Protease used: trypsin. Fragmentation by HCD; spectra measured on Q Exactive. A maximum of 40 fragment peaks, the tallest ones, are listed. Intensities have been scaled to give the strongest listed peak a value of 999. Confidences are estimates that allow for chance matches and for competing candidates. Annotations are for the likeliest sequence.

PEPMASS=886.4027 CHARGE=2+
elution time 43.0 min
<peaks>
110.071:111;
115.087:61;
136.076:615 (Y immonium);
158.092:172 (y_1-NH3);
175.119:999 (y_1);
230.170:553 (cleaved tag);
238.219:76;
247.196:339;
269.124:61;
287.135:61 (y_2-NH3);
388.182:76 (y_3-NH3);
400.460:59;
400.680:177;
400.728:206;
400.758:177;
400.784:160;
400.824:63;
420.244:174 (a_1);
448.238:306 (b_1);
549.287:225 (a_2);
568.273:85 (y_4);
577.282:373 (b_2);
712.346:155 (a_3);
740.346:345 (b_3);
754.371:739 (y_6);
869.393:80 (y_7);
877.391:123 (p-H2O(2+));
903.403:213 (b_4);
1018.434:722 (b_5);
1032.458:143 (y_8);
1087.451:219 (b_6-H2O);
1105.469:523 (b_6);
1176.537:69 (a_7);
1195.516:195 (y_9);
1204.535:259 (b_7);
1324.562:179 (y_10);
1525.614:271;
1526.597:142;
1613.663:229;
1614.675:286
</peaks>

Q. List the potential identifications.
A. {"(tmt)-W(diox)EYYDSVYTER": "fairly confident"}

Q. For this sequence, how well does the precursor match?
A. The m/z should be 886.4043 in theory, so the error is -1.8 ppm.

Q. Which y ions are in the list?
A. y1, y4, y6, y7, y8, y9 and y10.

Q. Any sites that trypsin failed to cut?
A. Count: 0.

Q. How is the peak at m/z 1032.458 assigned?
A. m/z 1032.458 corresponds to y_8, i.e. the last 8 residues (YDSVYTER), charge 1+.